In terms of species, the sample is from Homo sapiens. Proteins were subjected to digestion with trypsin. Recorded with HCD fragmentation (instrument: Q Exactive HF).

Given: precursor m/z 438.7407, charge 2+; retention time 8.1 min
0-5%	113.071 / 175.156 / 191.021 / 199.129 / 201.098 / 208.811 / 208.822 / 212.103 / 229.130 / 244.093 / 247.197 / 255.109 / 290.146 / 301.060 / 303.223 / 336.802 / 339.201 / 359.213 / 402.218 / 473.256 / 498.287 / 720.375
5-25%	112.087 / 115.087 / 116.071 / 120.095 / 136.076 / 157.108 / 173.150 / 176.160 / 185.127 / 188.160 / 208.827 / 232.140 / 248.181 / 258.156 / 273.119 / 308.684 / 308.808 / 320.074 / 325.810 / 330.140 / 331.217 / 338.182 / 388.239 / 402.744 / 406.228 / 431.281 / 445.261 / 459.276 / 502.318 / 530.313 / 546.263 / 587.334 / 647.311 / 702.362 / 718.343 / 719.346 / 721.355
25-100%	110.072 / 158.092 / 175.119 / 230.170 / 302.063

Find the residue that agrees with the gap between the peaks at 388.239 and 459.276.
It works out to 71.037, which fits alanine (A) (residue mass 71.037).

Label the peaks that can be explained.
175.119 = y1+ +R | 290.146 = y2+ +D | 546.263 = y6+ | 331.217 = b1+ +[TMT6plex]-T | 388.239 = b2+ +G | 459.276 = b3+ +A | 530.313 = b4+ +A | 587.334 = b5+ +G | 702.362 = b6+ +D | 157.108 = y1-H2O+ | 158.092 = y1-NH3+ | 273.119 = y2-NH3+ | 330.140 = y3-NH3+ | 303.223 = a1+ | 431.281 = a3+ | 502.318 = a4+ | 244.093 = internal AGD | 112.087 = Imm-R-NH3 | 230.170 = cleaved tag

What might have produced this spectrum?
[TMT6plex]-TGAAGDR
Confidence: 99%